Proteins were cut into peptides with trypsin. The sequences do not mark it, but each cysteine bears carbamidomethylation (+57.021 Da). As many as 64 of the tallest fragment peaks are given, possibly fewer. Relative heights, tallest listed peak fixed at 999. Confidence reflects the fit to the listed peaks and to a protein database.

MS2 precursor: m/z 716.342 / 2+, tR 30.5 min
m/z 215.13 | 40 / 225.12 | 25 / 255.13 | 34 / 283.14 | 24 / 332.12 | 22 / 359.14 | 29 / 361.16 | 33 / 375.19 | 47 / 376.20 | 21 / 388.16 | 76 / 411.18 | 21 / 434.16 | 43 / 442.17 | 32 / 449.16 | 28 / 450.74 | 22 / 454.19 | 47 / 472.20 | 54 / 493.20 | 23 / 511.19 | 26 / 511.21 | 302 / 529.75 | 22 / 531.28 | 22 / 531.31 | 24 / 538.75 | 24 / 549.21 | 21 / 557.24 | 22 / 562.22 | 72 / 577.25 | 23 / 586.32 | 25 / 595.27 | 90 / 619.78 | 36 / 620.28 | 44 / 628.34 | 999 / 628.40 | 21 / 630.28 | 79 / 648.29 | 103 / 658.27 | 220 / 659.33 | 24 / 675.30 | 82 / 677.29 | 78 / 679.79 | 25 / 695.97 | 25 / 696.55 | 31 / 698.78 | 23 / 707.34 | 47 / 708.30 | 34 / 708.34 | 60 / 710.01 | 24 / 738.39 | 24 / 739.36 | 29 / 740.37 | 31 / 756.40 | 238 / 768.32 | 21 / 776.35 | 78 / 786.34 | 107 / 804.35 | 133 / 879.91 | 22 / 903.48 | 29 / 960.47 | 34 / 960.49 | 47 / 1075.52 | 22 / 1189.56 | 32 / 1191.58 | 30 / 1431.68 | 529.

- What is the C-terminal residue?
  That is arginine (R).

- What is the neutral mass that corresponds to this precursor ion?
  It comes to 1430.669 Da, via (m/z − 1.00728) × 2.

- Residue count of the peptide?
  14 residues in total.

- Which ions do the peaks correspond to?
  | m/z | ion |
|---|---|
| 375.19 | y3 |
| 531.28 | y5 |
| 628.34 | y6 |
| 756.40 | y7 |
| 903.48 | y8 |
| 960.49 | y9 |
| 1075.52 | y10 |
| 1189.56 | y12 |
| 595.27 | y12(2+) |
| 472.20 | b5 |
| 804.35 | b8 |
| 738.39 | y7-18 |
| 739.36 | y7-17 |
| 529.75 | y10-17(2+) |
| 454.19 | b5-18 |
| 511.21 | b6-18 |
| 658.27 | b7-18 |
| 786.34 | b8-18 |
| 215.13 | a2 |
| 776.35 | a8 |
| 707.34 | precursor-18(2+) |
| 1431.68 | precursor |

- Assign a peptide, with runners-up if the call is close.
  ELGGDGFQPGVEAR 99%

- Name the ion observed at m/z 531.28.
  m/z 531.28 = y5; the last 5 residues (GVEAR), charge 1+.